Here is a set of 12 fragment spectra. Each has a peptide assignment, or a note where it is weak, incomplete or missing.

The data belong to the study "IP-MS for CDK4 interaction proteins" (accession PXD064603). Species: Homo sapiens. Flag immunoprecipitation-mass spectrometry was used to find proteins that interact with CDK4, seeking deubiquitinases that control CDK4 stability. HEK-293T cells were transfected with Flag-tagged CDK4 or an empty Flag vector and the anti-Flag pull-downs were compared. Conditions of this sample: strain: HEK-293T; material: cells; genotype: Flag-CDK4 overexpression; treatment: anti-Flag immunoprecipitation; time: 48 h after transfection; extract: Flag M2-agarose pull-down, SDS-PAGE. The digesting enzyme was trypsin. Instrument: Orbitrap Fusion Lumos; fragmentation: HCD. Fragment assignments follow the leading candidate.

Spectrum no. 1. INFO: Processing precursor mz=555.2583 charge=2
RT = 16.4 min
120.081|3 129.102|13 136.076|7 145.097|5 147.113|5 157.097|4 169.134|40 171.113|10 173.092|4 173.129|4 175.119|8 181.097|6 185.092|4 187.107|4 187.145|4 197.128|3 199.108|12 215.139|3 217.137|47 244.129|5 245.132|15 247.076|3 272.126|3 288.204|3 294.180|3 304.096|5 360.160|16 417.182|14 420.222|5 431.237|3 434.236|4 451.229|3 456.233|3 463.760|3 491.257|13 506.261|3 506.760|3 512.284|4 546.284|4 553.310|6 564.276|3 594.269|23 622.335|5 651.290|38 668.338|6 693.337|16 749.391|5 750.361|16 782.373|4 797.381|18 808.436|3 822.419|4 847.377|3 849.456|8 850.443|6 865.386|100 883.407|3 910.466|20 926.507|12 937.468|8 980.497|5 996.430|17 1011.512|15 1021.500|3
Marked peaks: no assignments
Possible sequences: no reliable match

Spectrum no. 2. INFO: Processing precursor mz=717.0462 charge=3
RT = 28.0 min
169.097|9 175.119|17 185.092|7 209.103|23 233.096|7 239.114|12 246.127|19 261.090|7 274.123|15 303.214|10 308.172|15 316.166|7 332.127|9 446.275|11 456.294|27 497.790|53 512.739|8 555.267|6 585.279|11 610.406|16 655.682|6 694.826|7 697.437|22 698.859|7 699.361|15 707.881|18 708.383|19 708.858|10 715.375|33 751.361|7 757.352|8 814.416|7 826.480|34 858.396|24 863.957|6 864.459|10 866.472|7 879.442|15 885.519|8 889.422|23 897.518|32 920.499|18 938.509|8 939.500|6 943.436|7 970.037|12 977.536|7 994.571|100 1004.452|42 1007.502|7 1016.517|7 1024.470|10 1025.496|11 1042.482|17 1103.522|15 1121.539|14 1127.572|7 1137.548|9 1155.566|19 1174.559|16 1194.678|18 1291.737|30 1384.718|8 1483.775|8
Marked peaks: 610.406 (y5); 697.437 (y6 +S); 826.480 (y7 +E); 897.518 (y8 +A); 994.571 (y9 +P); 497.790 (y9 2+); 1194.678 (y11 +SL); 1291.737 (y12 +P); 938.509 (y17 2+); 274.123 (b2 +VC(pam)); 757.352 (b6); 858.396 (b7 +T); 1042.482 (b9 +PS); 1155.566 (b10 +L); 977.536 (y9-NH3); 1024.470 (b9-H2O); 512.739 (b9-H2O 2+); 1137.548 (b10-H2O); 246.127 (a2); 1127.572 (a10); 169.097 (int(PA)); 185.092 (int(PS)); 239.114 (int(HT))
Possible sequences:
1. VC(pam)FAQHTPSLPAESPRPLK [likely]

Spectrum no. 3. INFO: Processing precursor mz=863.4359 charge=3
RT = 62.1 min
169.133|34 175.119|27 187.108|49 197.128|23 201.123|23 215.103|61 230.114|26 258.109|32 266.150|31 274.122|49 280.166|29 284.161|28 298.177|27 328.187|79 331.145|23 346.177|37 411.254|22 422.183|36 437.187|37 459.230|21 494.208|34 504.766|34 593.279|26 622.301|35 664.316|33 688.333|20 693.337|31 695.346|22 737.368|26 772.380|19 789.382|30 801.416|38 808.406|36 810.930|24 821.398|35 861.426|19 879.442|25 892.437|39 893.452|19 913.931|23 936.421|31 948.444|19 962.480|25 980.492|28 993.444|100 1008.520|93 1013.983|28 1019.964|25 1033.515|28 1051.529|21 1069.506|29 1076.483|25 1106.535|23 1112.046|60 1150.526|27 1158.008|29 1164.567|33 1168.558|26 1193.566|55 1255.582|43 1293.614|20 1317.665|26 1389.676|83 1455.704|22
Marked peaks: no assignments
Possible sequences: no confident match

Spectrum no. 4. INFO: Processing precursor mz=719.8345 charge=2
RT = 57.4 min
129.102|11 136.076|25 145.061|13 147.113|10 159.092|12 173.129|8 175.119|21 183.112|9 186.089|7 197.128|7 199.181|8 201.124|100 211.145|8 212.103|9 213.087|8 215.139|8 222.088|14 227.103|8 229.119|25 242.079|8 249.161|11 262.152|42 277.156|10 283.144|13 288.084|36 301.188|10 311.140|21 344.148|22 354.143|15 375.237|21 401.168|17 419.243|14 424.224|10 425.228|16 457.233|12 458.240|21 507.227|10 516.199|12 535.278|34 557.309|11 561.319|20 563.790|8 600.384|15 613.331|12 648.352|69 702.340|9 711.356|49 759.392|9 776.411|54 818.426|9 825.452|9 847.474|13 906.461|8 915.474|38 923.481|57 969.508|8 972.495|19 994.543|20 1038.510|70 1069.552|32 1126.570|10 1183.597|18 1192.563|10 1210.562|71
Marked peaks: 175.119 (y1 +R); 262.152 (y2 +S); 375.237 (y3 +L); 561.319 (y4 +W); 648.352 (y5 +S); 776.411 (y6 +Q); 923.481 (y7 +F); 1038.510 (y8 +D); 1210.562 (y9 +D(cam)); 229.119 (b2 +DL); 401.168 (b3 +D(cam)); 516.199 (b4 +D); 759.392 (y6-NH3); 906.461 (y7-NH3); 1192.563 (y9-H2O); 201.124 (a2); 288.084 (int(D(cam)D)); 159.092 (immonium W)
Possible sequences:
1. DLD(cam)DFQSWLSR [likely]

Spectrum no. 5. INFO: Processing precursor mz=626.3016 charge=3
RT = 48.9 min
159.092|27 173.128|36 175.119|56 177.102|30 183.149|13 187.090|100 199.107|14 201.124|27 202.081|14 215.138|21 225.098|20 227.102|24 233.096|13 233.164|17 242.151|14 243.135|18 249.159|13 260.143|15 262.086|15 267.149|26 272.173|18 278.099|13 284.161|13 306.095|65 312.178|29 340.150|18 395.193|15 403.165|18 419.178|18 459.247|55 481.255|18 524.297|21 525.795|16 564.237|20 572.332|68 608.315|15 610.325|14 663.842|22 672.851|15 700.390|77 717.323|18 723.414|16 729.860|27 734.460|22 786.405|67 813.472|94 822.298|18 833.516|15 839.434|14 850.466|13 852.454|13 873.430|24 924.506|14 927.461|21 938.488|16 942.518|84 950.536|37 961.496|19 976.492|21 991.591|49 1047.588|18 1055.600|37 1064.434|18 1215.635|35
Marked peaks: 175.119 (y1 +R); 312.178 (y2 +H); 459.247 (y3 +F); 572.332 (y4 +L); 700.390 (y5 +Q); 813.472 (y6 +L); 942.518 (y7 +E); 1055.600 (y8 +L); 1215.635 (y9 +C(cam)); 608.315 (y9 2+); 729.860 (y11 2+ +DQ); 786.405 (y12 2+ +L); 306.095 (b2 +(carb)-MM); 419.178 (b3 +L); 822.298 (b6 +DQC(cam)); 1064.434 (b8 +LE); 924.506 (y7-H2O); 663.842 (y10-NH3 2+); 278.099 (a2); 215.138 (int(LE-CO)); 242.151 (int(LQ)); 243.135 (int(LE)); 403.165 (int(C(cam)LE))
Possible sequences:
1. (carb)-MMLDQC(cam)LELQLFHR [likely]

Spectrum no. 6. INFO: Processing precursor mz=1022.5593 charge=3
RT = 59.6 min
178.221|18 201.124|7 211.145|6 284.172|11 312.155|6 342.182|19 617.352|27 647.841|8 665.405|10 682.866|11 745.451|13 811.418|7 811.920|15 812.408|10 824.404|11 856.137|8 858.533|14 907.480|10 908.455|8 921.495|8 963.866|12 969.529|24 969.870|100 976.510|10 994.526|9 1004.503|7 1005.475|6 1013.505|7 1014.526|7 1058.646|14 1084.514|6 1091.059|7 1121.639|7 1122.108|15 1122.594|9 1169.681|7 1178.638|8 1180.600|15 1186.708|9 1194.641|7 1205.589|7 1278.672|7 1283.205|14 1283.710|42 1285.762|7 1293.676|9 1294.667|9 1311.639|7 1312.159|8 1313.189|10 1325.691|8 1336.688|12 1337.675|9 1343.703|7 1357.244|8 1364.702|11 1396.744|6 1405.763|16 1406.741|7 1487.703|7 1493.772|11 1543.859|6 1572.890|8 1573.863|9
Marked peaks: 284.172 (y2 +HK); 617.352 (y5 +PVH); 745.451 (y6 +K); 858.533 (y7 +L); 1058.646 (y9 +TV); 1186.708 (y10 +Q); 1285.762 (y11 +V); 1543.859 (y13 +Q(deam)E); 1122.108 (y20 2+); 1178.638 (y21 2+ +I); 1283.710 (y23 2+ +PL); 1357.244 (y24 2+ +F); 1405.763 (y25 2+ +P); 969.870 (y26 3+ +P); 1169.681 (y10-NH3); 1396.744 (y25-H2O 2+); 342.182 (int(PPF)); 665.405 (int(PPFPLI))
Possible sequences:
1. ASPPFPLISNAQDLAQ(deam)EVQTVLKPVHHK [possible]
2. ASPPFPLISN(deam)AQDLAQEVQTVLKPVHHK [unlikely]
3. ASPPFPLISNAQ(deam)DLAQEVQTVLKPVHHK [unlikely]
These differ only in where the modification sits.

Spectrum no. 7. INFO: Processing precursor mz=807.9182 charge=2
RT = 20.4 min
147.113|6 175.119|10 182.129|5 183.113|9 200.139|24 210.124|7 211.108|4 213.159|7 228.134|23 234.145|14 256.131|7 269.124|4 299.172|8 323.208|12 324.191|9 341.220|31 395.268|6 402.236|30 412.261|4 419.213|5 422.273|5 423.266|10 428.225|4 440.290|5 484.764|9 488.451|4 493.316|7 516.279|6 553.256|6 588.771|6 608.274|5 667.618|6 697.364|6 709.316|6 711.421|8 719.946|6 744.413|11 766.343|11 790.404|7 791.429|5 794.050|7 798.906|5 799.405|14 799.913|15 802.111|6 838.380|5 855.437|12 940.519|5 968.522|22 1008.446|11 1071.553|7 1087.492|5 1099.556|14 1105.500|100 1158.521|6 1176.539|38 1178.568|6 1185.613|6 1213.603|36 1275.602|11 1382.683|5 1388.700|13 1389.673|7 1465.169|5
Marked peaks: 147.113 (y1 +K); 234.145 (y2 +S); 402.236 (y4 +PA); 516.279 (y5 +N); 697.364 (b6); 855.437 (b8 +SA); 428.225 (b8 2+); 968.522 (b9 +I); 484.764 (b9 2+); 1099.556 (b10 +M); 1213.603 (b11 +N); 419.213 (b8-H2O 2+); 940.519 (a9); 1185.613 (a11); 798.906 (prec-H2O 2+); 799.405 (prec-NH3 2+); 256.131 (int(PAS)); 799.913 (prec-NH3 2+ isotope)
Possible sequences:
1. (carb)-RPISAESAIMNPASK [possible]

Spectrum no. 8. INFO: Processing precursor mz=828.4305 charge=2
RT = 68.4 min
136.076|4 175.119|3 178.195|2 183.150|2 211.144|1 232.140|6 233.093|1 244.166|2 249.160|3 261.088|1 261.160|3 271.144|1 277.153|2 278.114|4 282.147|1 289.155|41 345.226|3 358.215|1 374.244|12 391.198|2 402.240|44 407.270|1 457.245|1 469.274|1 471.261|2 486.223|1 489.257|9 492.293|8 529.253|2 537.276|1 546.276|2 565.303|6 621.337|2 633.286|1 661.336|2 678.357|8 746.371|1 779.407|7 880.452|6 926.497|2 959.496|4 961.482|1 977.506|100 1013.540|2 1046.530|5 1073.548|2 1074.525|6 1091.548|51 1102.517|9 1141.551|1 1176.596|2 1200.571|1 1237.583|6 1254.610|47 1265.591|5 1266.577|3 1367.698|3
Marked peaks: 175.119 (y1 +R); 232.140 (y2 +G); 345.226 (y3 +L); 492.293 (y4 +F); 621.337 (y5 +E); 678.357 (y6 +G); 779.407 (y7 +T); 880.452 (y8 +T); 977.506 (y9 +P); 489.257 (y9 2+); 1091.548 (y10 +N); 546.276 (y10 2+); 1254.610 (y11 +Y); 1367.698 (y12 +I); 289.155 (b2 +(fo)-LF); 402.240 (b3 +I); 565.303 (b4 +Y); 959.496 (y9-H2O); 1073.548 (y10-H2O); 1074.525 (y10-NH3); 537.276 (y10-H2O 2+); 1237.583 (y11-NH3); 271.144 (b2-H2O); 661.336 (b5-H2O); 261.160 (a2); 374.244 (a3); 249.160 (int(IY-CO)); 277.153 (int(IY)); 278.114 (int(YN)); 391.198 (int(IYN)); 486.223 (int(PTTGE)); 633.286 (int(PTTGEF)); 136.076 (immonium Y)
Possible sequences:
1. (fo)-LFIYNPTTGEFLGR [probable]

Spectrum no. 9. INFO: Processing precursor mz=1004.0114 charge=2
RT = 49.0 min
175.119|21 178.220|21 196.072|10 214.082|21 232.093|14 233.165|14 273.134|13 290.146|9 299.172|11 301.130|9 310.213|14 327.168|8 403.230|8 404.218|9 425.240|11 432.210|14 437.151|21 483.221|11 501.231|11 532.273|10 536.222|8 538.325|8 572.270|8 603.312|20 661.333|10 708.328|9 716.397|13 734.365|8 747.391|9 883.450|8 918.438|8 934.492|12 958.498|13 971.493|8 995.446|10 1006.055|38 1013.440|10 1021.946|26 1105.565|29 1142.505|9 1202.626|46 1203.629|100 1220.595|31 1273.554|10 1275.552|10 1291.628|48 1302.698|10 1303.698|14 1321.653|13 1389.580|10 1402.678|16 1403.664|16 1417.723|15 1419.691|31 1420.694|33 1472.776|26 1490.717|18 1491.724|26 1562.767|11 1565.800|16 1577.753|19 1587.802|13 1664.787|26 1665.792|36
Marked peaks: no assignments
Possible sequences: unassigned

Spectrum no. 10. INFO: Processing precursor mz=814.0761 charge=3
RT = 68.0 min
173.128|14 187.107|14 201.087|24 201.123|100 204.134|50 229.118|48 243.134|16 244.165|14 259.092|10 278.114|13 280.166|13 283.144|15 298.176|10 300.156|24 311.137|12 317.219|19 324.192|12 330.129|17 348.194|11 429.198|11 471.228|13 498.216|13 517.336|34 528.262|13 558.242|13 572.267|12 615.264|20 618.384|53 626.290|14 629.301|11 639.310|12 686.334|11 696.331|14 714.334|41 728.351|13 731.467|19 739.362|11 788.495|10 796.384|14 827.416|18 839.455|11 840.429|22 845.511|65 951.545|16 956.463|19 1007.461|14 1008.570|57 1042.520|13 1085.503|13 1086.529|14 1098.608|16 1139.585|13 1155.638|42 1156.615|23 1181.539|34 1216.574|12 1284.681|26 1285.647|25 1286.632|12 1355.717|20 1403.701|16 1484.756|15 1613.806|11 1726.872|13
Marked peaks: no assignments
Possible sequences: unassigned

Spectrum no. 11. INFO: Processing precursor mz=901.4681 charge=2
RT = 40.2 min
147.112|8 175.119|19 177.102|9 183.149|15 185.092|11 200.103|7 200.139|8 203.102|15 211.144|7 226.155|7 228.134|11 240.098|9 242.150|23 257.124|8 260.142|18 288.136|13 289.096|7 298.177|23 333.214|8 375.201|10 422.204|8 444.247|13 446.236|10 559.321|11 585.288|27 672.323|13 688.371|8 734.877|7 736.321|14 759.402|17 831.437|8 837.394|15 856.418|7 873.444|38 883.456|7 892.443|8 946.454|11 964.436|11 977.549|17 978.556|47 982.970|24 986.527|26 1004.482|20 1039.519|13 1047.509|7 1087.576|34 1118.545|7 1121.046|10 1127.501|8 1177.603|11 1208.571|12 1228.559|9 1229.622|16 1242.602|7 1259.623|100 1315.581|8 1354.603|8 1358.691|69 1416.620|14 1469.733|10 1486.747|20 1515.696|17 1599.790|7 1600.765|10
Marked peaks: 175.119 (y1 +R); 375.201 (y3 +AE); 446.236 (y4 +A); 559.321 (y5 +L); 688.371 (y6 +E); 759.402 (y7 +A); 873.444 (y8 +N); 986.527 (y9 +L); 1087.576 (y10 +T); 1259.623 (y11 +D(cam)); 1358.691 (y12 +V); 1486.747 (y13 +Q); 203.102 (b2 +TT); 444.247 (b4 +LQ); 856.418 (y8-NH3); 1242.602 (y11-NH3); 1469.733 (y13-NH3); 734.877 (y13-H2O 2+); 185.092 (b2-H2O); 298.177 (b3-H2O); 200.139 (int(QV-CO)); 228.134 (int(QV)); 242.150 (int(LQ))
Possible sequences:
1. TTLQVD(cam)TLNAELAAER [probable]

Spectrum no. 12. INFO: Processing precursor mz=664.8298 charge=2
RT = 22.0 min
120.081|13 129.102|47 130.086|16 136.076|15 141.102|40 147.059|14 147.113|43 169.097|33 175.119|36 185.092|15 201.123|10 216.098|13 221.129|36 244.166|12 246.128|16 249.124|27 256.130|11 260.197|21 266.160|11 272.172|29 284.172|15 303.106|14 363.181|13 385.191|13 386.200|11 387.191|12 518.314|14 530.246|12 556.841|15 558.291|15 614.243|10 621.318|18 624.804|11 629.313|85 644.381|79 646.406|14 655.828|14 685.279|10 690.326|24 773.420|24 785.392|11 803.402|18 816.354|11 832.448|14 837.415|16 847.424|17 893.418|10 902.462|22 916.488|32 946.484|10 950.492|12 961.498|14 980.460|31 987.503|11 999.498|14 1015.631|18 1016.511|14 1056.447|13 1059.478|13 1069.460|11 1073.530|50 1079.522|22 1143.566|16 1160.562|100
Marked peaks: 147.113 (y1 +K); 260.197 (y2 +L); 644.381 (y5 +PC(pam)L); 773.420 (y6 +E); 902.462 (y7 +E); 1016.511 (y8 +N); 1073.530 (y9 +G); 1160.562 (y10 +S); 629.313 (y11 2+ +P); 169.097 (b2 +AP); 256.130 (b3 +S); 685.279 (b7); 1069.460 (b10 +PC(pam)L); 129.102 (y1-H2O); 130.086 (y1-NH3); 141.102 (a2); 655.828 (prec-H2O 2+); 185.092 (int(PS)); 385.191 (int(PC(pam)L)); 614.243 (int(PSGNEE))
Possible sequences:
1. APSGNEEPC(pam)LLK [likely]